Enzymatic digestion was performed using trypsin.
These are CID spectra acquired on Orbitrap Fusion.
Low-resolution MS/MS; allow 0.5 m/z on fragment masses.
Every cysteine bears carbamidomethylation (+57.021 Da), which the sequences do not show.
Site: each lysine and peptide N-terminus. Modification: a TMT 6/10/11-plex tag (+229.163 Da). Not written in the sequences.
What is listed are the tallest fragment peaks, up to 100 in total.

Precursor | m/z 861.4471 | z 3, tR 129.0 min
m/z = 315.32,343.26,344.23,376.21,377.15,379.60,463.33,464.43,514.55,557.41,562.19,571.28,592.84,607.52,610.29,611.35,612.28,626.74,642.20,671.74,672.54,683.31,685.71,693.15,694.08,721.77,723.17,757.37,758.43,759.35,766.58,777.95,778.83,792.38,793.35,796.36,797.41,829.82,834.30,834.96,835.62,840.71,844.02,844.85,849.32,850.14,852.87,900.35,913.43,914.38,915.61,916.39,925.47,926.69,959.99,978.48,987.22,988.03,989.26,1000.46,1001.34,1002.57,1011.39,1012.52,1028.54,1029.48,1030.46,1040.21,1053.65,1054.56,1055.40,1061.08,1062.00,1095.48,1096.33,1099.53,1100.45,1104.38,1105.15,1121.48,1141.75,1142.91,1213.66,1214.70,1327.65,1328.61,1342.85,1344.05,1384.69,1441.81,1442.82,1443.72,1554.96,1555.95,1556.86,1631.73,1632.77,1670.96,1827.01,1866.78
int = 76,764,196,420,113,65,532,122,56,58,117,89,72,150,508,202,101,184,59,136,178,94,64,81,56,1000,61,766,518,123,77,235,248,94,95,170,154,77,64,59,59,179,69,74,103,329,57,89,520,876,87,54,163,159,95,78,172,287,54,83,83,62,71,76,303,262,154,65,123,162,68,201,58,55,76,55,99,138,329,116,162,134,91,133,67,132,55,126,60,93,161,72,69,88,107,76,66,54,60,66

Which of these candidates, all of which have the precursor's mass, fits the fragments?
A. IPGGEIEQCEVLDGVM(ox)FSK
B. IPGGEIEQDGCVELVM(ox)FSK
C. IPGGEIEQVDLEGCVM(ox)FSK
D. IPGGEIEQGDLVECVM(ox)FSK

Answer A: IPGGEIEQCEVLDGVM(ox)FSK.

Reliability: secure, 99%
Peak annotations: a1 (315.32), b1 (343.26), y1 (376.21), y1 M+1 (377.15), y2 (463.33), y2 M+1 (464.43), y8++ (571.28), b9++ (607.52), y3 (610.29), y3 M+1 (611.35), b10++ (671.74), b5 (683.31), b11++ (721.77), y4 (757.37), b12++ (777.95), b6 (796.36), y12++ (829.82), b13++ (835.62), y6 (913.43), b7 (925.47), b16++ (987.22), y7-NH3 (1011.39), y7 (1028.54), b8 (1053.65), b18++ (1104.38), b9 (1213.66), b11 (1441.81)